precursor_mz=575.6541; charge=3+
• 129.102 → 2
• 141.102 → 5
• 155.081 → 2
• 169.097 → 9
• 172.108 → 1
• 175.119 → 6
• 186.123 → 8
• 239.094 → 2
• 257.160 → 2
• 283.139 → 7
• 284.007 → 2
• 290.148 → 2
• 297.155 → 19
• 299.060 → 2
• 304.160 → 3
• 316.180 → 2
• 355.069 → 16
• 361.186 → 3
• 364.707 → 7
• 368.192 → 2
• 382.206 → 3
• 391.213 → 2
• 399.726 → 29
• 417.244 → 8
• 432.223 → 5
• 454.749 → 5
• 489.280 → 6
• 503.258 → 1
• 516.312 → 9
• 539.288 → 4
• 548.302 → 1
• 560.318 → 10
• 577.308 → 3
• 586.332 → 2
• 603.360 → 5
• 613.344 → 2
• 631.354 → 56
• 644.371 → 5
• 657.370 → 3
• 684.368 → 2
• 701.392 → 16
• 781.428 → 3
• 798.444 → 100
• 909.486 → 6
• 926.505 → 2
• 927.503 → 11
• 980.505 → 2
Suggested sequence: KAFAAAAPAQPGQVLER
Certainty: very strong, 99%
Mods: none | Share of listed intensity explained: 88% | Bonds covered: 12 of 16 | Protein: Uncharacterized protein C8orf74 (C8orf74, Q6P047) | Protein positions: 199-215 | Species: Homo sapiens
Fragment assignments: y1 at 175.119 | y2 at 304.160 | y3 at 417.244 | y4 at 516.312 | y5 at 644.371 | y6 at 701.392 | y7 at 798.444 | y7^2 at 399.726 | y8 at 926.505 | b5 at 489.280 | b6 at 560.318 | b7 at 631.354 | b7^2 at 316.180 | b8^2 at 364.707 | b10 at 927.503 | y6-17 at 684.368 | y7-17^2 at 391.213 | y8-18^2 at 454.749 | y9-17 at 980.505 | y10-17^2 at 539.288 | b7-18 at 613.344 | b9-18 at 781.428 | b10-18 at 909.486 | a7 at 603.360 | AP-28 internal at 141.102 | PG internal at 155.081 | AP internal at 169.097 | QPG internal at 283.139 | AFA internal at 290.148 | PAQ internal at 297.155 | AFAA internal at 361.186 | APAQ internal at 368.192 | PGQV internal at 382.206

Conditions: Organism(s): Homo sapiens. The technique used to fragment the peptides was HCD.